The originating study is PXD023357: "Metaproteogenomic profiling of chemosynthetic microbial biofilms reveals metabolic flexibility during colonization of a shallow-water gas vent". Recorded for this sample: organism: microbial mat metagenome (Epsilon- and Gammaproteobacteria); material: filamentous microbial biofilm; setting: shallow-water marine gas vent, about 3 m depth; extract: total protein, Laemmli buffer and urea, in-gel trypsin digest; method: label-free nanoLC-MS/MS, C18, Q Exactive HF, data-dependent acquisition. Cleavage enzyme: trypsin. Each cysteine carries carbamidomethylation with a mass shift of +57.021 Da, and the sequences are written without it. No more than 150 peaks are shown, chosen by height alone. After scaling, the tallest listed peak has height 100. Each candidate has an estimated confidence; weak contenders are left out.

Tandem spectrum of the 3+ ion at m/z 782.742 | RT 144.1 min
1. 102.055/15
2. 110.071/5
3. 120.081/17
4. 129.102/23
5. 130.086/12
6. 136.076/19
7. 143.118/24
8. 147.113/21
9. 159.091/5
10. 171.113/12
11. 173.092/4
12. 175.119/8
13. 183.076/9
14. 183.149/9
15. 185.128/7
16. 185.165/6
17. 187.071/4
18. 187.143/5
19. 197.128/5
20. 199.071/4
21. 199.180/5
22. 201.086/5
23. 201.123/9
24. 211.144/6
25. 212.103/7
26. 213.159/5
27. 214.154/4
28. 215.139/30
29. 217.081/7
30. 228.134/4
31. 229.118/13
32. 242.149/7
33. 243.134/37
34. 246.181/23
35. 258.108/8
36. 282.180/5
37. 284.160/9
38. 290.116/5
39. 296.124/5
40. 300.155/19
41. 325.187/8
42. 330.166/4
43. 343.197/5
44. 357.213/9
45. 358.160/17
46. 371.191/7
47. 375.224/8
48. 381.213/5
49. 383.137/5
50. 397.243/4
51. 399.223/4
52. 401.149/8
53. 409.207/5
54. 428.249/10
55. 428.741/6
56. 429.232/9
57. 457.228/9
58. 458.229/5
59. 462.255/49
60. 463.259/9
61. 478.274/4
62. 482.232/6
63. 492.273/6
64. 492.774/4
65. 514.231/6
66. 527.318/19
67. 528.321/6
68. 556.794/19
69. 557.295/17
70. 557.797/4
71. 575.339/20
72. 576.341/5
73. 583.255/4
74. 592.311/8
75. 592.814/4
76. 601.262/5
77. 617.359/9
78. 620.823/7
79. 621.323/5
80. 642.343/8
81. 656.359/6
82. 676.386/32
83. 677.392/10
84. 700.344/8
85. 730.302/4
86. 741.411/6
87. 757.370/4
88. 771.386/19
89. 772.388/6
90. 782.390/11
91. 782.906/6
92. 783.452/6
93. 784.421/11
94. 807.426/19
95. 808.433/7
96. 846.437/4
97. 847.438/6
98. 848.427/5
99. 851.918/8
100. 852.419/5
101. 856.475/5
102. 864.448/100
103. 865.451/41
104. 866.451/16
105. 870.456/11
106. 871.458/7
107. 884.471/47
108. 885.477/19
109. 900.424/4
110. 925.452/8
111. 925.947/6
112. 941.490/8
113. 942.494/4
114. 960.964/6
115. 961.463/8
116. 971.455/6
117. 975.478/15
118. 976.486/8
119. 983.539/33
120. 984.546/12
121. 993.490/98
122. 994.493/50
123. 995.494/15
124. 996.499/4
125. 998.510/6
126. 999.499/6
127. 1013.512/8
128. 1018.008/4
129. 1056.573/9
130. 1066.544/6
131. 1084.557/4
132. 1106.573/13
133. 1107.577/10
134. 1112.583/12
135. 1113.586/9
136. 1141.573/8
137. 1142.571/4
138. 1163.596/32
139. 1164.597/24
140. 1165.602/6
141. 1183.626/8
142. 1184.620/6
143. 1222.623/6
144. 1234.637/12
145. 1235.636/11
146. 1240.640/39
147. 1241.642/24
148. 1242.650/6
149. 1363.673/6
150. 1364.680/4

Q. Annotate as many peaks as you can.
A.
| m/z | ion |
|---|---|
| 147.113 | y1 |
| 246.181 | y2 |
| 375.224 | y3 |
| 462.255 | y4 |
| 575.339 | y5 |
| 676.386 | y6 |
| 807.426 | y7 |
| 864.448 | y8 |
| 993.490 | y9 |
| 1106.573 | y10 |
| 1163.596 | y11 |
| 1234.637 | y12 |
| 1363.673 | y13 |
| 243.134 | b2 |
| 358.160 | b3 |
| 457.228 | b4 |
| 700.344 | b6 |
| 771.386 | b7 |
| 884.471 | b8 |
| 983.539 | b9 |
| 492.273 | b9²⁺ |
| 1112.583 | b10 |
| 556.794 | b10²⁺ |
| 1183.626 | b11 |
| 592.311 | b11²⁺ |
| 1240.640 | b12 |
| 620.823 | b12²⁺ |
| 129.102 | y1-H2O |
| 130.086 | y1-NH3 |
| 357.213 | y3-H2O |
| 846.437 | y8-H2O |
| 975.478 | y9-H2O |
| 284.160 | b5-H2O²⁺ |
| 1222.623 | b12-H2O |
| 215.139 | a2 |
| 330.166 | a3 |
| 429.232 | a4 |
| 856.475 | a8 |
| 143.118 | GI-CO internal |
| 171.113 | GI internal |
| 173.092 | EA-CO internal |
| 183.076 | EA-H2O internal |
| 185.128 | AL internal |
| 185.165 | LV-CO internal |
| 187.071 | DA internal |
| 199.071 | SE-H2O internal |
| 201.086 | EA internal |
| 201.123 | IS internal |
| 213.159 | LV internal |
| 217.081 | SE internal |
| 229.118 | VE internal |
| 242.149 | AGI internal |
| 258.108 | EAG internal |
| 290.116 | GMT internal |
| 300.155 | DAL internal |
| 343.197 | DVK internal |
| 371.191 | EAGI internal |
| 399.223 | DALV internal |
| 428.249 | KDAL internal |
| 102.055 | imm E |
| 458.229 | b4 iso1 |
| 463.259 | y4 iso1 |
| 492.774 | b9²⁺ iso1 |
| 557.295 | b10²⁺ iso1 |
| 557.797 | b10²⁺ iso2 |
| 576.341 | y5 iso1 |
| 592.814 | b11²⁺ iso1 |
| 621.323 | b12²⁺ iso1 |
| 677.392 | y6 iso1 |
| 772.388 | b7 iso1 |
| 808.433 | y7 iso1 |
| 865.451 | y8 iso1 |
| 866.451 | y8 iso2 |
| 885.477 | b8 iso1 |
| 976.486 | y9-H2O iso1 |
| 984.546 | b9 iso1 |
| 994.493 | y9 iso1 |
| 995.494 | y9 iso2 |
| 996.499 | y9 iso3 |
| 1107.577 | y10 iso1 |
| 1113.586 | b10 iso1 |
| 1164.597 | y11 iso1 |
| 1165.602 | y11 iso2 |
| 1184.620 | b11 iso1 |
| 1235.636 | y12 iso1 |
| 1241.642 | b12 iso1 |
| 1242.650 | b12 iso2 |
| 1364.680 | y13 iso1 |

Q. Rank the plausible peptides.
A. LEDVKDALVEAGIEGMTISEVK, 0.99

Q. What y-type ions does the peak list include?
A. y1, y2, y3, y4, y5, y6, y7, y8, y9, y10, y11, y12 and y13.

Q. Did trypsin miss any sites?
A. 1; cleavage was missed after K5.

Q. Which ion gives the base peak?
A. m/z 864.448 = y8; the last 8 residues (GMTISEVK), charge 1+.